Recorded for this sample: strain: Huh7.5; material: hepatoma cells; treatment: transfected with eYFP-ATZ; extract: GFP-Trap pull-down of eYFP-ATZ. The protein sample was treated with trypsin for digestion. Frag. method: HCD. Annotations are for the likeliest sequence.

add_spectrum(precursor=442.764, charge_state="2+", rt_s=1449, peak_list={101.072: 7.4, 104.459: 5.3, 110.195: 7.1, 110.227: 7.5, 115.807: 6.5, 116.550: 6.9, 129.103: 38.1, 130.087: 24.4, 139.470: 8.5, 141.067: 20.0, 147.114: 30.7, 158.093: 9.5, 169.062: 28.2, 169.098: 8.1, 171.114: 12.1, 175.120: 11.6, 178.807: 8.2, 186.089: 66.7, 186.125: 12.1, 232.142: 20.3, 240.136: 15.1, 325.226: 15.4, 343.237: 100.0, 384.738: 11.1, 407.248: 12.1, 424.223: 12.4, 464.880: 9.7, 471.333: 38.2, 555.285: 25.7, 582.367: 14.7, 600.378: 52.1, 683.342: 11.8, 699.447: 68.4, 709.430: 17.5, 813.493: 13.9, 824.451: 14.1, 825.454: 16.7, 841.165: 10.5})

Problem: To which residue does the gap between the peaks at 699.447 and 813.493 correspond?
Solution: Gap: 114.046 | Match: asparagine (N) | Residue mass: 114.043

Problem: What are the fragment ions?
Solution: 147.11 = y1 +K | 343.24 = y3 +PV | 471.33 = y4 +K | 600.38 = y5 +E | 699.45 = y6 +V | 813.49 = y7 +N | 407.25 = y7 2+ | 186.09 = b2 +AN | 129.10 = y1-H2O | 130.09 = y1-NH3 | 325.23 = y3-H2O | 582.37 = y5-H2O | 169.06 = b2-NH3 | 158.09 = a2

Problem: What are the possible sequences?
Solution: {"ANVEKPVK": 0.99}